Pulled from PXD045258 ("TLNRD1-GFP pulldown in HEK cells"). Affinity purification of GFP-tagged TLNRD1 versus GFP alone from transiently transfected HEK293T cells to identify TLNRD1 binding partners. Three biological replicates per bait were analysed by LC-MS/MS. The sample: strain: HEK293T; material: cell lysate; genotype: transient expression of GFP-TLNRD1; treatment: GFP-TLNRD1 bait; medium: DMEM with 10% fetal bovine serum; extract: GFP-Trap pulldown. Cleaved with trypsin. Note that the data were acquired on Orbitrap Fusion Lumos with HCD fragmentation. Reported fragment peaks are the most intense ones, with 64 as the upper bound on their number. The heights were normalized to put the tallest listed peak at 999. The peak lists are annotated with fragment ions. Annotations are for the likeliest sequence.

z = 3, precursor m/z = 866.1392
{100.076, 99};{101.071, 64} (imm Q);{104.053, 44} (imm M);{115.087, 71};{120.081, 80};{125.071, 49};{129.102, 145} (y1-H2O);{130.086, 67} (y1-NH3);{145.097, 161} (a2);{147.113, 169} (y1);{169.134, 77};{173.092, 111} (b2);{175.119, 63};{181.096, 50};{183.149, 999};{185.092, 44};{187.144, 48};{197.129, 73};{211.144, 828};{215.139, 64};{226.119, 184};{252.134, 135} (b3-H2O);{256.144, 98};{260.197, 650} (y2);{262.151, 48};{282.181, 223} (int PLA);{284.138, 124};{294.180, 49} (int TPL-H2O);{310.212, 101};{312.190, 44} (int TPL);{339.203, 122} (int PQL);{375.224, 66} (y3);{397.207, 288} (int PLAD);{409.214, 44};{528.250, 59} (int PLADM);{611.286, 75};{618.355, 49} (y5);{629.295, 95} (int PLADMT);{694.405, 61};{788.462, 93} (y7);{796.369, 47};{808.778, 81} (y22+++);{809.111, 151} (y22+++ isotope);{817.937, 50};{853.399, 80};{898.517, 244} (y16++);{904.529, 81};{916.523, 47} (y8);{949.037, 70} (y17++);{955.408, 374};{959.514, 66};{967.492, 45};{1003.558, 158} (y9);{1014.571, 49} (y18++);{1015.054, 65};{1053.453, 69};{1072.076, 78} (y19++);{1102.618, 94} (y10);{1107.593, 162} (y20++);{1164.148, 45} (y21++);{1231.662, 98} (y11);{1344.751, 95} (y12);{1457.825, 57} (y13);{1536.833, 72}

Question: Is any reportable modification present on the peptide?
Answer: Yes, it bears deamidation on N22.

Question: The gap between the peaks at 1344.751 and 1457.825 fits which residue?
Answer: Difference 113.074, in line with leucine or isoleucine (L/I) (residue mass 113.084).

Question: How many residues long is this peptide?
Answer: Its length is 24 residues.

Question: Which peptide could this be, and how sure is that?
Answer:
1) ATPLADMTPQLLLEVSQGLSRN(deam)LK | 99%